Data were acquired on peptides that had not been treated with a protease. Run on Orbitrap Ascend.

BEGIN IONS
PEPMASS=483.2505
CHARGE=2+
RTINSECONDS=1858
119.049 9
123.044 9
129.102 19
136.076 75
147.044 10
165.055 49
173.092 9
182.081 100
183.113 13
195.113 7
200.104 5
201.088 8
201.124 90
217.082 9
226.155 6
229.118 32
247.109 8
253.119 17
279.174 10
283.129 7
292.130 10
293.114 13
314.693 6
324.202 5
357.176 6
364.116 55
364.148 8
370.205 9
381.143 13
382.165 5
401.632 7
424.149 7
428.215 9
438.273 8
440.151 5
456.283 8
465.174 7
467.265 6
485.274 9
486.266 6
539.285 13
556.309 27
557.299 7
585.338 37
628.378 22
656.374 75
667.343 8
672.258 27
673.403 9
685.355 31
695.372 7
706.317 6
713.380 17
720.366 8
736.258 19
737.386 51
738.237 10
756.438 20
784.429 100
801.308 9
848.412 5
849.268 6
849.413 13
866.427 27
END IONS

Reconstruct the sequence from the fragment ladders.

The precursor m/z of 483.2505 at charge 2+ translates to a neutral mass of 964.486 Da.

y ions: C-terminus first, starting mass water plus a proton (19.018):
y1 182.081: +163.063 = Y
y2 253.119: +71.038 = A
y3 382.165: +129.046 = E
y 737.386: +355.221 = a gap that this step does not resolve
y 866.427: +129.041 = E
Step from the last y ion to MH+: 99.07 = V

For the b series, read from the N-terminus and start from a proton (1.007):
b2 229.118: +228.111 = tentatively D + L/I, or E + V, or M + P, order unknown
b4 456.283: +227.165 = tentatively K + V, order unknown
b6 713.380: +257.097 = tentatively A + W, or E + Q, order unknown
b7 784.429: +71.049 = A
Spacing between the final b ion and MH+ minus water: 163.05 = Y

Given the precursor mass, the b ion at 456.283 and the y ion at 382.165 break bonds that are 128.05 apart: Q

These steps get as far as VE[gap 227.165]QEAY, leaving the gaps open.

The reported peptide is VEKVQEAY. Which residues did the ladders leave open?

The gap of 227.165 is KV, calculated 227.163.
Calculated mass 964.487 Da; observed 964.486 Da.

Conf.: 99%
Ion assignments: Y immonium (136.076); internal-EA-CO (173.092); y1 (182.081); internal-EA (201.088); a2 (201.124); b2 (229.118); y2 (253.119); internal-VQE (357.176); y3-H2O (364.148); y3 (382.165); internal-VQEA (428.215); b4-H2O (438.273); b4 (456.283); internal-EKVQ (485.274); b6-H2O (695.372); b6 (713.380); y6-NH3 (720.366); y6 (737.386); b7 (784.429); y7-H2O (848.412); y7-NH3 (849.413); y7 (866.427)